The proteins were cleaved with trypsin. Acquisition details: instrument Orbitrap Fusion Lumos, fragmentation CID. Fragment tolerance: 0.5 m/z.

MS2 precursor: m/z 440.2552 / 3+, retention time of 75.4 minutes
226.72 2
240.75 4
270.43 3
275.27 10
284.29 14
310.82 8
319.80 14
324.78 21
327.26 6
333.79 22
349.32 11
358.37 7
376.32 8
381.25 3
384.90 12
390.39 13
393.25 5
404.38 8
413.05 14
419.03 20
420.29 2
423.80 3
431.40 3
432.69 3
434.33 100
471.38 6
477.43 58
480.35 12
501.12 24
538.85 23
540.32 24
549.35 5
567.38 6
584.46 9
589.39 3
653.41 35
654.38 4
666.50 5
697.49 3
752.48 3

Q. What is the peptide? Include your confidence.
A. [TMT6plex]-LHSVLFM[Oxidation]AR
Conf.: very strong, 99%
Lower-ranked matches: none close

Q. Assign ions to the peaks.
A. 240.75 b2++, 284.29 b3++, 324.78 b4-H2O++, 327.26 y5++, 333.79 b4++, 390.39 b5++, 393.25 y3+, 420.29 y7++, 434.33 parent-H2O+++, 480.35 b2+, 540.32 y4+, 549.35 b3-H2O+, 567.38 b3+, 653.41 y5+, 654.38 y5+ 13C, 666.50 b4+, 752.48 y6+

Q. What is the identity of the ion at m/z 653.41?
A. Peak m/z 653.41 -> y5+: the last 5 residues (LFMAR), charge 1+.